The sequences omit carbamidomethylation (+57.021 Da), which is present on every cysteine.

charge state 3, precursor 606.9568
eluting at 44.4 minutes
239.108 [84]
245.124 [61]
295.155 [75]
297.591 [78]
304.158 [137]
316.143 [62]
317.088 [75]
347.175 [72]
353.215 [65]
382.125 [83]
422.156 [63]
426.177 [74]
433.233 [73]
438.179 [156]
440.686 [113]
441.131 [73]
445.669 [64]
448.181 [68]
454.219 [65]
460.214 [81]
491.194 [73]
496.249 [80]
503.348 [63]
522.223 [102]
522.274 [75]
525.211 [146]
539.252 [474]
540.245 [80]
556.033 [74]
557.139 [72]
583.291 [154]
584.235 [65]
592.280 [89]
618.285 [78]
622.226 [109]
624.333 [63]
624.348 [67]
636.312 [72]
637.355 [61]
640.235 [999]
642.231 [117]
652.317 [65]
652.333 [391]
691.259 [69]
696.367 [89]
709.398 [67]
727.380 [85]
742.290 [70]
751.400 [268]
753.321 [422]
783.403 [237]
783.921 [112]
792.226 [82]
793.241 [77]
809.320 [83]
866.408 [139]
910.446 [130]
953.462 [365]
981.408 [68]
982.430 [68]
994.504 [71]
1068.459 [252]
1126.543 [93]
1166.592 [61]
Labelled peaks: y5 640.235 | b4 539.252 | y6 753.321 | b5 652.333 | b8 953.462 | b6 751.400 | y9 1068.459 | y3 438.179 | y4 525.211 | y7 866.408 | y5-H2O 622.226 | b4-NH3 522.223 | b2 239.108
Likeliest peptide: HTK[Carbamyl]EIVSDLIDSCMK
Posterior probability: 0.85
Calculated mass: 1817.8652 Da
Share of listed intensity explained: 48%
Backbone bonds with an ion: 9 of 14
Observed mass: 1817.849 Da
Residues the ladder does not order: H1-T2, K3-E4, S7-D8, C13-K15

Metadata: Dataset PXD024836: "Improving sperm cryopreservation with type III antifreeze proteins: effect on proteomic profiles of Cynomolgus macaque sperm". Conditions of this sample: organism: Macaca fascicularis; material: sperm. Digest: trypsin. Measured on timsTOF Pro.